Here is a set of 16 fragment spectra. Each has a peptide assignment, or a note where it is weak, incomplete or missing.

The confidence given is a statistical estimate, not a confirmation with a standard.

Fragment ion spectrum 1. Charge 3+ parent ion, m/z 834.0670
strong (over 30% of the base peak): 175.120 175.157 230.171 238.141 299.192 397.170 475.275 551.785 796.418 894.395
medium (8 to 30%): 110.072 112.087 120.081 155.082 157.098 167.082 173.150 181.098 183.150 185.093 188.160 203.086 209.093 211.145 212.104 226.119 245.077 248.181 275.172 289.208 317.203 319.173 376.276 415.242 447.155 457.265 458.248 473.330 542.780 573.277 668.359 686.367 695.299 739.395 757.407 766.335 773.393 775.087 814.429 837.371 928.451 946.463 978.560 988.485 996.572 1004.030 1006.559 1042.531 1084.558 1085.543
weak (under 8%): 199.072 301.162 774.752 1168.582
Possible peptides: unidentified

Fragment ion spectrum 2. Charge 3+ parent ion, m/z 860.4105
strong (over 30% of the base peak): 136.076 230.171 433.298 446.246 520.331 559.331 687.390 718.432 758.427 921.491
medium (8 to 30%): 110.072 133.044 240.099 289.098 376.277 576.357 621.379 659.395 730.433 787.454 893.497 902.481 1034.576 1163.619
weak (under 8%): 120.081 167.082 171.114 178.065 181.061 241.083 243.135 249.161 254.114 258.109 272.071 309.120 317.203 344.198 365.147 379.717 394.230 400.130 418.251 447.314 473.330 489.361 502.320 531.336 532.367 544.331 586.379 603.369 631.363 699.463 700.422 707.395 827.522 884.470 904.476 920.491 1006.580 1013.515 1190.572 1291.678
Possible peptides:
* (tmt)-SELQAYIEQC(cam)QDS(ph)PTSGK(tmt) (confident)
Chemical formula: C100[13C]8H174N25[15N]2O41PS | Precursor mass error: +2.7 ppm | Explained intensity: 83% | Protein match: Mucolipin-1 (Mcoln1, Q99J21) | Protein positions: 535-552 | Residues whose order the peaks leave open: C10-S13
Peak assignments:
| m/z | ion |
|---|---|
| 133.044 | Imm-C(cam) |
| 136.076 | Imm-Y |
| 230.171 | cleaved tag |
| 240.099 | EQ-H2O internal |
| 243.135 | EL internal |
| 258.109 | EQ internal |
| 289.098 | QC(cam) internal |
| 317.203 | b1 |
| 376.277 | y1 |
| 394.230 | y6-H3PO4++ |
| 418.251 | a2 |
| 433.298 | y2 |
| 446.246 | b2 |
| 502.320 | y3-H2O |
| 520.331 | y3 |
| 531.336 | a3 |
| 559.331 | b3 |
| 603.369 | y4-H2O |
| 621.379 | y4 |
| 659.395 | a4 |
| 687.390 | b4 |
| 700.422 | y5-H2O |
| 718.432 | y5 |
| 730.433 | a5 |
| 758.427 | b5 |
| 787.454 | y6-H3PO4 |
| 893.497 | a6 |
| 902.481 | y7-H3PO4 |
| 921.491 | b6 |
| 1006.580 | a7 |
| 1034.576 | b7 |
| 1163.619 | b8 |
| 1190.572 | y9-H3PO4 |
| 1291.678 | b9 |

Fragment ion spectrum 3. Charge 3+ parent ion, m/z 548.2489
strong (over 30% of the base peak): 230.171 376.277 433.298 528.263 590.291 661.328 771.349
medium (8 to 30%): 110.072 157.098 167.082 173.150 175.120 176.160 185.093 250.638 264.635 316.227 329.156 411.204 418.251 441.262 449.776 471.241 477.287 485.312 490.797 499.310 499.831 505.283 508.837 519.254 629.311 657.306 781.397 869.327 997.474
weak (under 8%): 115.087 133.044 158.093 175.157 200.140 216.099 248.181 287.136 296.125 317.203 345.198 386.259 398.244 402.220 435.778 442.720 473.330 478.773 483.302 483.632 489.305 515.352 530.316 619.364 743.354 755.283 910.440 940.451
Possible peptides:
* (tmt)-DGS(ph)GENLAASQER (confident)
Chemical formula: C59[13C]4H105N19[15N]O29P | Precursor mass error: +3.1 ppm | Explained intensity: 40% | Residues whose order the peaks leave open: S3-E5, S10-E12
Peak assignments:
| m/z | ion |
|---|---|
| 158.093 | y1-NH3 |
| 175.120 | y1 |
| 230.171 | cleaved tag |
| 287.136 | y2-NH3 |
| 317.203 | a1 |
| 345.198 | b1 |
| 402.220 | b2 |
| 471.241 | b3-H3PO4 |
| 519.254 | y4 |
| 528.263 | b4-H3PO4 |
| 590.291 | y5 |
| 657.306 | b5-H3PO4 |
| 661.328 | y6 |
| 755.283 | b5 |
| 771.349 | b6-H3PO4 |
| 869.327 | b6 |

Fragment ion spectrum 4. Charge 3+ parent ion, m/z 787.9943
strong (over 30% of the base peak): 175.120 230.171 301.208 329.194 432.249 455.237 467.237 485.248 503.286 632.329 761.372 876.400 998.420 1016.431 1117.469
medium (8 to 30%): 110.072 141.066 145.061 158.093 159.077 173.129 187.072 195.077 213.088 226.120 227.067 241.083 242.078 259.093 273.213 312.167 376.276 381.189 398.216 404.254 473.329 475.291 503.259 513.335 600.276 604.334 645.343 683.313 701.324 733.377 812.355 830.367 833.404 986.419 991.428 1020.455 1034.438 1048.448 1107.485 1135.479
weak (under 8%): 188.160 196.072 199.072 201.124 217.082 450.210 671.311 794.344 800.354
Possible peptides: no peptide assigned

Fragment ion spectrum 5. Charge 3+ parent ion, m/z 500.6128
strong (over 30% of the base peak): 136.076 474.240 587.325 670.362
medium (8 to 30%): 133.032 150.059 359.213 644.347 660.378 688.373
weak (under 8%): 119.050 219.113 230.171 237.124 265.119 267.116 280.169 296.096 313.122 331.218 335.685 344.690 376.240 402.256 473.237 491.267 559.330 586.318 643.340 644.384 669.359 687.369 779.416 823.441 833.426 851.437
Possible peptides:
* (tmt)-EN(deam)LTS(ph)LRK(tmt) (probable)
* (tmt)-EN(deam)LT(ph)SLRK(tmt) (unlikely)
These differ only in where the modification sits.
Chemical formula: C56[13C]8H113N14[15N]2O22P | Precursor mass error: +0.2 ppm | Explained intensity: 52% | Residues whose order the peaks leave open: S5-K8
Peak assignments, taking the likeliest candidate:
| m/z | ion |
|---|---|
| 230.171 | cleaved tag |
| 331.218 | a1 |
| 359.213 | b1 |
| 474.240 | b2 |
| 559.330 | a3 |
| 587.325 | b3 |
| 660.378 | a4 |
| 670.362 | b4-H2O |
| 688.373 | b4 |

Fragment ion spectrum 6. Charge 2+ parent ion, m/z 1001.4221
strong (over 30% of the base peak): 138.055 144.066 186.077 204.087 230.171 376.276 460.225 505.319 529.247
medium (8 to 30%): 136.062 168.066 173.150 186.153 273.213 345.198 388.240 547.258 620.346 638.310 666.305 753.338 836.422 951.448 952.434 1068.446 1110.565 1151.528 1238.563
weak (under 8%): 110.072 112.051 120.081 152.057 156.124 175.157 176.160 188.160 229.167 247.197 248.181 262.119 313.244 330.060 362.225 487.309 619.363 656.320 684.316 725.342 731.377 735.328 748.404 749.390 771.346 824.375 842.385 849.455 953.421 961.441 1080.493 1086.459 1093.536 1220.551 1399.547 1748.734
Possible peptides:
* (tmt)-DDSHS(ph)AEDSEDEK(tmt) (probable)
* (tmt)-DDS(ph)HSAEDSEDEK(tmt) (unlikely)
These differ only in where the modification sits.
Chemical formula: C71[13C]8H123N18[15N]2O38P | Precursor mass error: +2.1 ppm | Explained intensity: 53% | Protein match: Nuclear ubiquitous casein and cyclin-dependent kinase substrate 1 (Nucks1, Q80XU3) | Protein positions: 71-83 | Residues whose order the peaks leave open: none
Peak assignments, taking the likeliest candidate:
| m/z | ion |
|---|---|
| 110.072 | Imm-H |
| 230.171 | cleaved tag |
| 345.198 | b1 |
| 376.276 | y1 |
| 460.225 | b2 |
| 487.309 | y2-H2O |
| 505.319 | y2 |
| 529.247 | b3-H2O |
| 547.258 | b3 |
| 620.346 | y3 |
| 656.320 | a4 |
| 666.305 | b4-H2O |
| 684.316 | b4 |
| 731.377 | y4-H2O |
| 749.390 | y4 |
| 753.338 | b5-H3PO4 |
| 824.375 | b6-H3PO4 |
| 836.422 | y5 |
| 951.448 | y6 |
| 952.434 | p-H3PO4++ |
| 953.421 | b7-H3PO4 |
| 1068.446 | b8-H3PO4 |
| 1080.493 | y7 |
| 1151.528 | y8 |
| 1220.551 | y9-H3PO4 |
| 1399.547 | b11-H3PO4 |

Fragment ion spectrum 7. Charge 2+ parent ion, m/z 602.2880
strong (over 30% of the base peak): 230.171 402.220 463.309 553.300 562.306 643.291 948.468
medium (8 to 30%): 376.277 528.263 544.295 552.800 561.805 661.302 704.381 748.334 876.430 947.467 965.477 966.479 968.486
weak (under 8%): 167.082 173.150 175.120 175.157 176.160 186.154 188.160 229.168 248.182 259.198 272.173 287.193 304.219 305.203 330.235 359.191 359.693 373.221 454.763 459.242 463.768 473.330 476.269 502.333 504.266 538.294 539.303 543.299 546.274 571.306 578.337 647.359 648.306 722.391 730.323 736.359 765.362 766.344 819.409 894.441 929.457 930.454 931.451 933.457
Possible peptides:
* (tmt)-GDGS(ph)DSK(tmt) (probable)
Chemical formula: C40[13C]8H81N10[15N]2O21P | Precursor mass error: +2.4 ppm | Explained intensity: 49% | Protein match: La-related protein 1 (Larp1, Q6ZQ58) | Protein positions: 185-191 | Residues whose order the peaks leave open: none
Peak assignments:
| m/z | ion |
|---|---|
| 230.171 | cleaved tag |
| 259.198 | a1 |
| 287.193 | b1 |
| 376.277 | y1 |
| 402.220 | b2 |
| 459.242 | b3 |
| 463.309 | y2 |
| 528.263 | b4-H3PO4 |
| 553.300 | p-H3PO4++ |
| 578.337 | y3 |
| 643.291 | b5-H3PO4 |
| 647.359 | y4-H3PO4 |
| 704.381 | y5-H3PO4 |
| 730.323 | b6-H3PO4 |
| 819.409 | y6-H3PO4 |

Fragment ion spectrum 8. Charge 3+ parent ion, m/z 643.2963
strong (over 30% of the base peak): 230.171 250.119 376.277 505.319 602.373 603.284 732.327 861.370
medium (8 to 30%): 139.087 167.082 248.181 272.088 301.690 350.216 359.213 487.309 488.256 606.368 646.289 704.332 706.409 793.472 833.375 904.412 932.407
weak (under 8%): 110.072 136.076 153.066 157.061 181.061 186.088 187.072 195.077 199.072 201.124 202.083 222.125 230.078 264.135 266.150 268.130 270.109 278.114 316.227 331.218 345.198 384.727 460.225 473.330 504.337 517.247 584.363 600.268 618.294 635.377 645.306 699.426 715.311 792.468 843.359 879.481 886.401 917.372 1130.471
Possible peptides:
* (tmt)-EEDEEAES(ph)PPEK(tmt) via the M+1 peak (confident)
Chemical formula: C72[13C]8H126N15[15N]2O35P | Explained intensity: 62% | Protein match: Nuclear ubiquitous casein and cyclin-dependent kinase substrate 1 (Nucks1, Q80XU3) | Protein positions: 207-218 | Residues whose order the peaks leave open: E7-S8
Peak assignments:
| m/z | ion |
|---|---|
| 230.171 | cleaved tag |
| 301.690 | y3++ |
| 331.218 | a1 |
| 350.216 | y4++ |
| 359.213 | b1 |
| 376.277 | y1 |
| 384.727 | y5-H3PO4++ |
| 487.309 | y2-H2O |
| 488.256 | b2 |
| 505.319 | y2 |
| 584.363 | y3-H2O |
| 602.373 | y3 |
| 603.284 | b3 |
| 699.426 | y4 |
| 704.332 | a4 |
| 732.327 | b4 |
| 833.375 | a5 |
| 843.359 | b5-H2O |
| 861.370 | b5 |
| 904.412 | a6 |
| 932.407 | b6 |
| 1130.471 | b8-H3PO4 |

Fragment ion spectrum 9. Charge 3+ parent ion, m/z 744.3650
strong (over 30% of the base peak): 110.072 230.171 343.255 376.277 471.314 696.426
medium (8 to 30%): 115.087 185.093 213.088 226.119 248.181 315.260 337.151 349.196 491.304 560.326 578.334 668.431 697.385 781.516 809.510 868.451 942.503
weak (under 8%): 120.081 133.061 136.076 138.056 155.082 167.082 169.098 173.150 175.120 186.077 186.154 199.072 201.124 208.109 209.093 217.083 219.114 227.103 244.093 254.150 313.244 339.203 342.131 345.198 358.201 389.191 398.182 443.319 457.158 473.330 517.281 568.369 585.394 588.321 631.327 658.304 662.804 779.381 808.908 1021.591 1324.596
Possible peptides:
* (tmt)-IQPQLPDEDGNHS(ph)DK(tmt) (confident)
Chemical formula: C86[13C]8H150N23[15N]2O35P | Precursor mass error: +2.6 ppm | Explained intensity: 73% | Protein match: Uncharacterized protein KIAA1143 homolog (Q8K039) | Protein positions: 38-52 | Residues whose order the peaks leave open: P6-D7, E8-N11
Peak assignments:
| m/z | ion |
|---|---|
| 110.072 | Imm-H |
| 185.093 | PD-CO internal |
| 213.088 | PD internal |
| 226.119 | QP internal |
| 230.171 | cleaved tag |
| 315.260 | a1 |
| 339.203 | PQL internal |
| 342.131 | PDE internal |
| 343.255 | b1 |
| 349.196 | y4-H3PO4++ |
| 376.277 | y1 |
| 398.182 | y4++ |
| 443.319 | a2 |
| 457.158 | PDED internal |
| 471.314 | b2 |
| 491.304 | y2 |
| 560.326 | y3-H3PO4 |
| 568.369 | b3 |
| 658.304 | y3 |
| 662.804 | y10-H3PO4++ |
| 668.431 | a4 |
| 696.426 | b4 |
| 697.385 | y4-H3PO4 |
| 781.516 | a5 |
| 809.510 | b5 |
| 868.451 | y6-H3PO4 |
| 1021.591 | b7 |
| 1324.596 | y10-H3PO4 |

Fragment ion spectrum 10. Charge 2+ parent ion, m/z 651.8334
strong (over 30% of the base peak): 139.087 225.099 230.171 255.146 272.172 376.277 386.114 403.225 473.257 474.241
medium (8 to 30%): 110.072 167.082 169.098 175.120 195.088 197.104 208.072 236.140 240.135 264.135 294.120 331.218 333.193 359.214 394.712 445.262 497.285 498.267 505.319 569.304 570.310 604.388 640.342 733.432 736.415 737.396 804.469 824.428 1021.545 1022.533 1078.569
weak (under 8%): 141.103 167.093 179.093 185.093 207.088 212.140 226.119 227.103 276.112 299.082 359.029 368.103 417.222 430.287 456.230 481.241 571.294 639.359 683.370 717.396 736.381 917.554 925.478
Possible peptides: unidentified

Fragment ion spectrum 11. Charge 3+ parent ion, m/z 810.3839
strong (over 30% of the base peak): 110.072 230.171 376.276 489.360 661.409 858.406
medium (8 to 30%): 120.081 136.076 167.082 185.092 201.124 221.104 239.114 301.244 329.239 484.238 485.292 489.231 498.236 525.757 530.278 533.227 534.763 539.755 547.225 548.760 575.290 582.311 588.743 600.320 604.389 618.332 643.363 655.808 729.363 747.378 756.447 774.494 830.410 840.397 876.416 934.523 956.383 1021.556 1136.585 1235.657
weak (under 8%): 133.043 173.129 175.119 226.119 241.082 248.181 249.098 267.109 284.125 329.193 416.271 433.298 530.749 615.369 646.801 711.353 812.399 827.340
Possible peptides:
* (tmt)-VSS(ph)DEEHTVDSC(cam)IGDIK(tmt) (probable)
Chemical formula: C92[13C]8H164N23[15N]2O40PS | Precursor mass error: +2.6 ppm | Explained intensity: 70% | Protein match: Ubiquitin carboxyl-terminal hydrolase 34 (Usp34, Q6ZQ93) | Protein positions: 3394-3410 | Residues whose order the peaks leave open: S3-E5
Peak assignments:
| m/z | ion |
|---|---|
| 110.072 | Imm-H |
| 133.043 | Imm-C(cam) |
| 173.129 | TV-CO internal |
| 201.124 | TV internal |
| 221.104 | HT-H2O internal |
| 230.171 | cleaved tag |
| 239.114 | HT internal |
| 249.098 | EH-H2O internal |
| 267.109 | EH internal |
| 301.244 | a1 |
| 329.239 | b1 |
| 376.276 | y1 |
| 416.271 | b2 |
| 485.292 | b3-H3PO4 |
| 489.360 | y2 |
| 498.236 | b7-H3PO4++ |
| 547.225 | b7++ |
| 548.760 | b8-H3PO4++ |
| 588.743 | b8-H2O++ |
| 600.320 | b4-H3PO4 |
| 604.389 | y3 |
| 618.332 | y9++ |
| 655.808 | b10-H3PO4++ |
| 661.409 | y4 |
| 729.363 | b5-H3PO4 |
| 774.494 | y5 |
| 827.340 | b5 |
| 858.406 | b6-H3PO4 |
| 934.523 | y6 |
| 956.383 | b6 |
| 1021.556 | y7 |
| 1136.585 | y8 |
| 1235.657 | y9 |

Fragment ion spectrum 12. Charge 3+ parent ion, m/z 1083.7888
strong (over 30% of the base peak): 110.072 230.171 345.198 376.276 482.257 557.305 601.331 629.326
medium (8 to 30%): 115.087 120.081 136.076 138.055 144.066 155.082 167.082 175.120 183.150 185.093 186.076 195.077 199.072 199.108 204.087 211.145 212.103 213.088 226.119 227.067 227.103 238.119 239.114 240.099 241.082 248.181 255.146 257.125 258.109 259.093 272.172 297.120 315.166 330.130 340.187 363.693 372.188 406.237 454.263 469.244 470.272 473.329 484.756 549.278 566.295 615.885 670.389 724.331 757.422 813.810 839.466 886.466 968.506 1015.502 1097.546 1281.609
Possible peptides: no peptide assigned

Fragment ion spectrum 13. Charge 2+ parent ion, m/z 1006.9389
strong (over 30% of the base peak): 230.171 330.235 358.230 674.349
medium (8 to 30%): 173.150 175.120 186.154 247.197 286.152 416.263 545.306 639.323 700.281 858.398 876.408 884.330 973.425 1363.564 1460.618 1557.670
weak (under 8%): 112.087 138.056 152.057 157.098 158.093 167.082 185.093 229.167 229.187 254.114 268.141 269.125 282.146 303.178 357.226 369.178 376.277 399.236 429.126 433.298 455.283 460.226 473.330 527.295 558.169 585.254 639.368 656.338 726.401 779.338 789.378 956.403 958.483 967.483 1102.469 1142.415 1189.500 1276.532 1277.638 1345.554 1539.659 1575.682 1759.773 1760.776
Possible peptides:
* (tmt)-QPPSSSEDS(ph)DEELQR (probable)
Chemical formula: C75[13C]4H127N21[15N]O37P | Precursor mass error: +2.9 ppm | Explained intensity: 72% | Protein match: Protein CUSTOS (Custos, Q3UY34) | Protein positions: 147-161 | Residues whose order the peaks leave open: P3-S4, S6-S9
Peak assignments:
| m/z | ion |
|---|---|
| 112.087 | Imm-R-NH3 |
| 157.098 | PS-CO internal |
| 158.093 | y1-NH3 |
| 167.082 | PS-H2O internal |
| 175.120 | y1 |
| 185.093 | PS internal |
| 230.171 | cleaved tag |
| 282.146 | PPS internal |
| 286.152 | y2-NH3 |
| 303.178 | y2 |
| 330.235 | a1 |
| 358.230 | b1 |
| 369.178 | PPSS internal |
| 399.236 | y3-NH3 |
| 416.263 | y3 |
| 455.283 | b2 |
| 527.295 | y4-H2O |
| 545.306 | y4 |
| 585.254 | PPSSSE internal |
| 639.368 | b4 |
| 656.338 | y5-H2O |
| 674.349 | y5 |
| 726.401 | b5 |
| 779.338 | y14-H3PO4++ |
| 789.378 | y6 |
| 858.398 | y7-H3PO4 |
| 973.425 | y8-H3PO4 |
| 1102.469 | y9-H3PO4 |
| 1189.500 | y10-H3PO4 |
| 1276.532 | y11-H3PO4 |
| 1363.564 | y12-H3PO4 |
| 1460.618 | y13-H3PO4 |
| 1557.670 | y14-H3PO4 |

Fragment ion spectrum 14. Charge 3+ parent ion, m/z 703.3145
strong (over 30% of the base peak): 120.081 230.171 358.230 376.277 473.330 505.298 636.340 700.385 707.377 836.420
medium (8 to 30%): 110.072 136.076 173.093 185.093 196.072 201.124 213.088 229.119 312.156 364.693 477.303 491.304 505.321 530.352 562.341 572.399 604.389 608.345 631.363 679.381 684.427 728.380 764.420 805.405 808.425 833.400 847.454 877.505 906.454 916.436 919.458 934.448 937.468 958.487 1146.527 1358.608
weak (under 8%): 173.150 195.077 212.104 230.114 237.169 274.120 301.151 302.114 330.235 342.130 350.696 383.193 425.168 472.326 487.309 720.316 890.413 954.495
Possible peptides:
* (tmt)-QFMAETQFS(ph)S(ph)GEK(tmt) (confident)
Chemical formula: C80[13C]8H138N18[15N]2O33P2S | Precursor mass error: +3.6 ppm | Explained intensity: 53% | Protein match: Caprin-1 (Caprin1, Q60865) | Protein positions: 296-308 | Residues whose order the peaks leave open: Q7-S10
Peak assignments:
| m/z | ion |
|---|---|
| 120.081 | Imm-F |
| 212.104 | TQ-H2O internal |
| 230.114 | TQ internal |
| 230.171 | cleaved tag |
| 330.235 | a1 |
| 358.230 | b1 |
| 376.277 | y1 |
| 477.303 | a2 |
| 487.309 | y2-H2O |
| 505.298 | b2 |
| 505.321 | y2 |
| 562.341 | y3 |
| 608.345 | a3 |
| 631.363 | y4-H3PO4 |
| 636.340 | b3 |
| 679.381 | a4 |
| 707.377 | b4 |
| 808.425 | a5 |
| 836.420 | b5 |
| 919.458 | b6-H2O |
| 937.468 | b6 |

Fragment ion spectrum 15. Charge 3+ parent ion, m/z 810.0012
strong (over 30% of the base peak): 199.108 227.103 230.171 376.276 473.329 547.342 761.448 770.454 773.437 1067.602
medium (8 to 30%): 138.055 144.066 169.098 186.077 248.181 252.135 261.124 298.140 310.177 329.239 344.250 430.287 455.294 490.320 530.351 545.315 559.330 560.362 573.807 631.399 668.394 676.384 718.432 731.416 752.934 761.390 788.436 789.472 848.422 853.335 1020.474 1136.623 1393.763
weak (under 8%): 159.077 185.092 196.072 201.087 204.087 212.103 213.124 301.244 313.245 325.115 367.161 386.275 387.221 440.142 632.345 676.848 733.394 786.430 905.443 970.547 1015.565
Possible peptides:
* (tmt)-VTDSESGDS(ph)S(ph)GEDPEGNK(tmt) (confident)
Chemical formula: C85[13C]8H150N22[15N]2O47P2 | Precursor mass error: +2.0 ppm | Explained intensity: 32% | Protein match: Protein capicua homolog (Cic, Q924A2) | Protein positions: 1378-1395 | Residues whose order the peaks leave open: S9-D13
Peak assignments:
| m/z | ion |
|---|---|
| 230.171 | cleaved tag |
| 301.244 | a1 |
| 329.239 | b1 |
| 376.276 | y1 |
| 387.221 | y5++ |
| 430.287 | b2 |
| 490.320 | y2 |
| 545.315 | b3 |
| 547.342 | y3 |
| 632.345 | b4 |
| 676.384 | y4 |
| 733.394 | a5 |
| 761.390 | b5 |
| 773.437 | y5 |
| 848.422 | b6 |
| 905.443 | b7 |
| 1020.474 | b8 |

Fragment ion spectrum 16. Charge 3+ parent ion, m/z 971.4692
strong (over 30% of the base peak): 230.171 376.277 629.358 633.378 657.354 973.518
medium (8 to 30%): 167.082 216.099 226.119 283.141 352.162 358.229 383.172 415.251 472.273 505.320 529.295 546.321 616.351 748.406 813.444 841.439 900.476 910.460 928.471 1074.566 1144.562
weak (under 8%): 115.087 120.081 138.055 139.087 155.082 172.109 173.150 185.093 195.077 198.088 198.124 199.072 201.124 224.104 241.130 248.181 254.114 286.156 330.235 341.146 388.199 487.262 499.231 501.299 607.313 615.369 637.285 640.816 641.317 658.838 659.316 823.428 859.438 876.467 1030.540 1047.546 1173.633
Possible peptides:
* (tmt)-QGGGQPSSFS(ph)PGQSQVTPQDQEK(tmt) (probable)
* (tmt)-QGGGQPSSFSPGQS(ph)QVTPQDQEK(tmt) (unlikely)
These differ only in where the modification sits.
Chemical formula: C114[13C]8H193N32[15N]2O46P | Precursor mass error: +3.5 ppm | Explained intensity: 81% | Protein match: Cleavage stimulation factor subunit 2 tau variant (Cstf2t, Q8C7E9) | Protein positions: 570-592 | Residues whose order the peaks leave open: P6-S7, F9-Q15
Peak assignments, taking the likeliest candidate:
| m/z | ion |
|---|---|
| 120.081 | Imm-F |
| 155.082 | PG internal |
| 167.082 | PS-H2O internal |
| 185.093 | PS internal |
| 198.088 | QS-H2O internal |
| 198.124 | QP-CO internal |
| 201.124 | VT internal |
| 216.099 | QS internal |
| 226.119 | QP internal |
| 230.171 | cleaved tag |
| 283.141 | GQP internal |
| 330.235 | a1 |
| 341.146 | PQD internal |
| 358.229 | b1 |
| 376.277 | y1 |
| 415.251 | b2 |
| 472.273 | b3 |
| 487.262 | y6++ |
| 501.299 | a4 |
| 505.320 | y2 |
| 529.295 | b4 |
| 615.369 | y3-H2O |
| 616.351 | y3-NH3 |
| 629.358 | a5 |
| 633.378 | y3 |
| 657.354 | b5 |
| 748.406 | y4 |
| 813.444 | a7 |
| 823.428 | b7-H2O |
| 841.439 | b7 |
| 859.438 | y5-NH3 |
| 876.467 | y5 |
| 900.476 | a8 |
| 910.460 | b8-H2O |
| 928.471 | b8 |
| 973.518 | y6 |
| 1074.566 | y7 |
| 1144.562 | b10-H3PO4 |
| 1173.633 | y8 |

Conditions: The analysed material came from Mus musculus. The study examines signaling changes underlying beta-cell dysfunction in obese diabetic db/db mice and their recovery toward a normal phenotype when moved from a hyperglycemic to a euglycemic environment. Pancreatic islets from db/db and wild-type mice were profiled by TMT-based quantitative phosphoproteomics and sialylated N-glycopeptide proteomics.